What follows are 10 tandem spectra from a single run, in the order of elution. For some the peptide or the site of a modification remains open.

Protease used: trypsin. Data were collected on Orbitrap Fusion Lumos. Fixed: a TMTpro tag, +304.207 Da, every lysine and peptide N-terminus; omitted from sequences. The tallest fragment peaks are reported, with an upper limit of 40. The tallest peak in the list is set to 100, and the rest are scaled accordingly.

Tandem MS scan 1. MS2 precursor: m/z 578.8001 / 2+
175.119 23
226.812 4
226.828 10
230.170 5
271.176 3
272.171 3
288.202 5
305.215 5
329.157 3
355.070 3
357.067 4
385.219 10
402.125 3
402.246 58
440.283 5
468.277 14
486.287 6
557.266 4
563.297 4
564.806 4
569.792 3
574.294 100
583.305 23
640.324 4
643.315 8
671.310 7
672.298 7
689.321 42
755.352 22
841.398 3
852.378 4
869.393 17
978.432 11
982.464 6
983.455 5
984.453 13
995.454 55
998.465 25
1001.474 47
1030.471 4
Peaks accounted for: {"175.119": "y(1)", "288.202": "y(2)", "402.246": "y(3)", "574.294": "y(5)", "689.321": "y(6)", "468.277": "b(1)", "583.305": "b(2)", "640.324": "b(3)", "755.352": "b(4)", "869.393": "b(5)", "271.176": "y(2)-NH3", "385.219": "y(3)-NH3", "557.266": "y(5)-NH3", "671.310": "y(6)-H2O", "672.298": "y(6)-NH3", "440.283": "a(1)", "841.398": "a(5)", "569.792": "precursor-H2O^2+", "402.125": "internal N(deam)GDN", "305.215": "intact tag"}
Match: YN(deam)GDNLR (99%)
Matched intensity: 62%
Protein's organism: Bdellovibrio bacteriovorus
Order not fixed by the main ion series: none

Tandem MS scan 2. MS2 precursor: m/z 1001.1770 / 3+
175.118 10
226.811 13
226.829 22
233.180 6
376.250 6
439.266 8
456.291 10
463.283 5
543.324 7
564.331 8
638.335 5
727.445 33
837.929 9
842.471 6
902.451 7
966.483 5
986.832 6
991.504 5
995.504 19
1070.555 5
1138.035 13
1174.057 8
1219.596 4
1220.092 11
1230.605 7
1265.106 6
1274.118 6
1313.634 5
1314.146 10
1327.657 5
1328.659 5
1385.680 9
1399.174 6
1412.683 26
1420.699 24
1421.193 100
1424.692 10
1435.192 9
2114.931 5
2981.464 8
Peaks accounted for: {"175.118": "y(1)", "456.291": "y(4)", "543.324": "y(5)", "727.445": "y(7)", "842.471": "y(8)", "1070.555": "y(10)", "1327.657": "y(12)", "376.250": "b(1)", "463.283": "b(2)", "564.331": "b(3)", "439.266": "y(4)-NH3", "1328.659": "y(12) isotope"}
Match: ASTPAQRQ(deam)QASLEEQNNDALSPAIR isolated at M+1 (25%) or ASTPAQRQQ(deam)ASLEEQNNDALSPAIR isolated at M+1 (25%) or ASTPAQ(deam)RQQASLEEQNNDALSPAIR isolated at M+1 (20%) or ASTPAQRQQASLEEQNNDALSPAIR isolated at M+2 (10%)
The 1 Da shift has two readings: isotope or deamidation.

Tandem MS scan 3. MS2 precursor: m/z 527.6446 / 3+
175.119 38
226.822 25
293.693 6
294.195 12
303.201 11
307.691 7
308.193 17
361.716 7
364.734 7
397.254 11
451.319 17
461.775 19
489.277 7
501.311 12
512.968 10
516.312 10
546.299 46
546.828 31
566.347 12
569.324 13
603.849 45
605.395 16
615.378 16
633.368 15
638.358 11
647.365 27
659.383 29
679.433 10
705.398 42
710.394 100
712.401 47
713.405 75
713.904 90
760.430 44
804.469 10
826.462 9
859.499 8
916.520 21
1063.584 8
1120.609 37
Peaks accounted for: {"175.119": "y(1)", "489.277": "y(4)", "546.299": "y(5)", "659.383": "y(6)", "760.430": "y(7)", "859.499": "y(8)", "916.520": "y(9)", "1063.584": "y(10)", "1120.609": "y(11)", "361.716": "b(4)^2+", "461.775": "b(6)^2+", "546.828": "b(8)^2+", "603.849": "b(9)^2+", "647.365": "b(10)^2+", "501.311": "b(2)-NH3", "705.398": "b(4)-NH3", "804.469": "b(5)-NH3", "638.358": "b(10)-H2O^2+"}
Match: RGFGVTLGNSLR (99%)
Matched intensity: 45%
Protein's organism: Bdellovibrio bacteriovorus
Order not fixed by the main ion series: none

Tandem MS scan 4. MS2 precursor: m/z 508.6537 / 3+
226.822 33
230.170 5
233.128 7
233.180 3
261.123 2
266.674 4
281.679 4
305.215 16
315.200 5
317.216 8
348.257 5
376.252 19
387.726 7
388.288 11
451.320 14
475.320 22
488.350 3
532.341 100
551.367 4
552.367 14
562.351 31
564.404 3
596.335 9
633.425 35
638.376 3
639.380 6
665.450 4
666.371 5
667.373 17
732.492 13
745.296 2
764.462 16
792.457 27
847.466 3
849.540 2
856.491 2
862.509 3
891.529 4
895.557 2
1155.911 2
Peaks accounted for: -
Match: no peptide assigned

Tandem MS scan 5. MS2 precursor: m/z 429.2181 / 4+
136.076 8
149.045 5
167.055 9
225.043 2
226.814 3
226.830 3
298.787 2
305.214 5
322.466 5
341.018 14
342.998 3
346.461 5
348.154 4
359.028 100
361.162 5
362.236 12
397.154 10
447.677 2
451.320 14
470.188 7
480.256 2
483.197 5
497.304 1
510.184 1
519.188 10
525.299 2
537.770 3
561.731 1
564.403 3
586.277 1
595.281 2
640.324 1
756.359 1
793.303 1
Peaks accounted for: {"451.320": "y(1)", "564.403": "y(2)", "537.770": "y(6)^2+", "595.281": "y(7)^2+", "362.236": "b(1)", "525.299": "b(2)", "640.324": "b(3)", "793.303": "b(4)", "586.277": "y(7)-H2O^2+", "497.304": "a(2)", "136.076": "immonium Y", "305.214": "intact tag"}
Match: GYDDEDILK with a calcium ion in place of two protons (+37.947 Da) (unlocalised) (90%)

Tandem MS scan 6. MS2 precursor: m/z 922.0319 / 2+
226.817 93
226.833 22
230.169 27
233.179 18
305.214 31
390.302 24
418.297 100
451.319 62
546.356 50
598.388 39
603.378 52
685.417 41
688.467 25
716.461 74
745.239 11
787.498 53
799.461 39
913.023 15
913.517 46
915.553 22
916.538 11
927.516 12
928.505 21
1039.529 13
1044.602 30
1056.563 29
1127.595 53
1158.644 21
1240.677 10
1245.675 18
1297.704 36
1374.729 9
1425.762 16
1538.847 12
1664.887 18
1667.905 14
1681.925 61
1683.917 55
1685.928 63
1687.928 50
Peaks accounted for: {"451.319": "y(1)", "598.388": "y(2)", "685.417": "y(3)", "799.461": "y(4)", "928.505": "y(5)", "1056.563": "y(6)", "1127.595": "y(7)", "1240.677": "y(8)", "1297.704": "y(9)", "1425.762": "y(10)", "418.297": "b(1)", "546.356": "b(2)", "603.378": "b(3)", "716.461": "b(4)", "787.498": "b(5)", "915.553": "b(6)", "1044.602": "b(7)", "1158.644": "b(8)", "1245.675": "b(9)", "1039.529": "y(6)-NH3", "1374.729": "b(10)-H2O", "390.302": "a(1)", "688.467": "a(4)", "913.023": "precursor-H2O^2+", "913.517": "precursor-NH3^2+", "305.214": "intact tag"}
Match: LQGIAQQ(deam)NSFK (98%)
Matched intensity: 67%
Order not fixed by the main ion series: none

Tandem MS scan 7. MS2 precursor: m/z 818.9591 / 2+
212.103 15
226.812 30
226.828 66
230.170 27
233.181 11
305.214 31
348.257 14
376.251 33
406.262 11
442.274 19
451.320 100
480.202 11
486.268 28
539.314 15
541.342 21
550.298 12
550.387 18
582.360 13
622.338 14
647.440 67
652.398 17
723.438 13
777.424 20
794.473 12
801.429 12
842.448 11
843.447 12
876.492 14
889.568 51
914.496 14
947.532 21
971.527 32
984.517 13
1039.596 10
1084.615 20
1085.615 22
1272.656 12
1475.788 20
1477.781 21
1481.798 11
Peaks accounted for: {"451.320": "y(1)", "582.360": "y(2)", "842.448": "y(4)", "984.517": "y(6)", "376.251": "b(1)", "539.314": "b(2)", "652.398": "b(3)", "723.438": "b(4)", "794.473": "b(5)", "348.257": "a(1)", "305.214": "intact tag", "843.447": "y(4) isotope"}
Match: AYIAAMEMK isolated at M+1 (99%)
Matched intensity: 31%
Order not fixed by the main ion series: M6-E7

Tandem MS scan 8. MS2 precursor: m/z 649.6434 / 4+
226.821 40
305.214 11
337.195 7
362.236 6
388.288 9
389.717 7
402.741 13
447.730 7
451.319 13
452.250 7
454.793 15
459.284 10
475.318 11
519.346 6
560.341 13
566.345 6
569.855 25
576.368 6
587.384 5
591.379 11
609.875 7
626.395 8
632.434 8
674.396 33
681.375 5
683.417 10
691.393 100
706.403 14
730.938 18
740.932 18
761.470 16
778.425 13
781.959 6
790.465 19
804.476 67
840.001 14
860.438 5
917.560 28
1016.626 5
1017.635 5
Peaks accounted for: {"451.319": "y(1)", "591.379": "y(3)", "706.403": "y(4)", "569.855": "y(5)^2+", "626.395": "y(6)^2+", "683.417": "y(7)^2+", "740.932": "y(8)^2+", "790.465": "y(9)^2+", "840.001": "y(10)^2+", "560.341": "y(10)^3+", "362.236": "b(1)", "475.318": "b(2)", "576.368": "b(3)", "691.393": "b(4)", "804.476": "b(5)", "917.560": "b(6)", "1016.626": "b(7)", "781.959": "y(9)-NH3^2+", "305.214": "intact tag", "1017.635": "b(7) isotope"}
Match: GITDILVVDNLKDGT(-h2o)K (75%) or GITDILVVDNLKD(-h2o)GTK (15%)
Same sequence; the site is what is uncertain.

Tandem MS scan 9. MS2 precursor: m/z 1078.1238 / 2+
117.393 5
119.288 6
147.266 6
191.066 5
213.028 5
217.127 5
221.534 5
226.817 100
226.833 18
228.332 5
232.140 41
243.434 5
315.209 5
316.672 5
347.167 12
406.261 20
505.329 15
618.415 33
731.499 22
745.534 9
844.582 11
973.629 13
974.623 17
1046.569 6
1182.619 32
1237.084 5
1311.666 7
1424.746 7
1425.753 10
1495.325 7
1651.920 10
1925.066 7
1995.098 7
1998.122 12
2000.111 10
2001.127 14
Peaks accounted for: {"232.140": "y(2)", "347.167": "y(3)", "1182.619": "y(12)", "1311.666": "y(13)", "1424.746": "y(14)", "406.261": "b(1)", "505.329": "b(2)", "618.415": "b(3)", "731.499": "b(4)", "844.582": "b(5)", "973.629": "b(6)", "1425.753": "y(14) isotope"}
Match: TVLILEPGALVNNVAN(deam)GR (90%)
Matched intensity: 44%
Protein's organism: Bdellovibrio bacteriovorus
Order not fixed by the main ion series: P7-A15, G17-R18

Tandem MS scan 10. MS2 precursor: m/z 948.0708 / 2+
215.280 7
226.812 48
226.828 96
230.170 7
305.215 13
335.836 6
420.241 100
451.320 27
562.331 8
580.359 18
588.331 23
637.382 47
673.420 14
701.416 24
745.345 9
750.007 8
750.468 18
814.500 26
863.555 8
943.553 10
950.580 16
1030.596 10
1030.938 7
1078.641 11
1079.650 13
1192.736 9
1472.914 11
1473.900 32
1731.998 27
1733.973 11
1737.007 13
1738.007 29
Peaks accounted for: {"451.320": "y(1)", "580.359": "y(2)", "637.382": "y(3)", "750.468": "y(4)", "863.555": "y(5)", "950.580": "y(6)", "1078.641": "y(7)", "1472.914": "y(11)", "420.241": "b(1)", "588.331": "b(3)", "701.416": "b(4)", "814.500": "b(5)", "673.420": "a(4)", "305.215": "intact tag", "1079.650": "y(7) isotope"}
Match: DPALIQSLLGEK isolated at M+3 (95%)
Matched intensity: 52%
Protein's organism: Bdellovibrio bacteriovorus
Order not fixed by the main ion series: P2-A3